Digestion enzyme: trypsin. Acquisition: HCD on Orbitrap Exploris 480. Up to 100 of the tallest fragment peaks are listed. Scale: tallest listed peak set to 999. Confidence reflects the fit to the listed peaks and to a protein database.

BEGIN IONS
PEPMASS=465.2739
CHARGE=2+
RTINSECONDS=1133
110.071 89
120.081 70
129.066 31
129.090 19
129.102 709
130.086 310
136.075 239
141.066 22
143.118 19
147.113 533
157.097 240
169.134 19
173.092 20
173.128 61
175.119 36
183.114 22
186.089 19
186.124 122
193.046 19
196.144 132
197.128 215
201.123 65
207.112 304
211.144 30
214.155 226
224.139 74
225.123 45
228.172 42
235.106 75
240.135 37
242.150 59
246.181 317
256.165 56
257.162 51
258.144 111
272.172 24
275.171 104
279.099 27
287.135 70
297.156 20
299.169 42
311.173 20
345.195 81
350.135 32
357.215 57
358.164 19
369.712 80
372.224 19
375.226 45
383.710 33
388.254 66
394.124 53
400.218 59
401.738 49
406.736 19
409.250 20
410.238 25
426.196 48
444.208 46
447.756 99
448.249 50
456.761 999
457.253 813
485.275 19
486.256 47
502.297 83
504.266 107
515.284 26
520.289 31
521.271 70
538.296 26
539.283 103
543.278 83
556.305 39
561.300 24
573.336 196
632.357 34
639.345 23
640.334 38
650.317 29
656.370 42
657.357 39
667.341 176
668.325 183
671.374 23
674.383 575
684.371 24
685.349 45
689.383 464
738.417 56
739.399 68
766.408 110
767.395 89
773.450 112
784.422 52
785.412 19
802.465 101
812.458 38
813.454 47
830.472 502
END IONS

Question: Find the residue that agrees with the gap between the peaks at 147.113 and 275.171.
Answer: Peak-to-peak difference 128.058; matches glutamine (Q), residue mass 128.059.

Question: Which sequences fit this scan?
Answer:
  VGVTANLQK: high

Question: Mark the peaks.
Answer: {"147.11": "y1", "275.17": "y2", "388.25": "y3", "502.30": "y4", "573.34": "y5", "674.38": "y6", "773.45": "y7", "830.47": "y8", "157.10": "b2", "256.17": "b3", "357.22": "b4", "130.09": "y1-NH3", "257.16": "y2-H2O", "258.14": "y2-NH3", "485.28": "y4-NH3", "556.31": "y5-NH3", "656.37": "y6-H2O", "657.36": "y6-NH3", "812.46": "y8-H2O", "406.74": "y8-H2O++", "410.24": "b5-H2O", "766.41": "b8-NH3", "129.10": "a2", "228.17": "a3", "456.76": "precursor-NH3++", "173.09": "TA internal", "173.13": "VT-CO internal", "183.11": "VT-H2O internal", "201.12": "VT internal", "214.16": "LQ-CO internal", "242.15": "LQ internal", "287.14": "TAN internal", "299.17": "ANL internal", "400.22": "TANL internal"}

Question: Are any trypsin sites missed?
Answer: No missed sites.

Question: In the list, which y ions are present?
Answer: y1, y2, y3, y4, y5, y6, y7 and y8.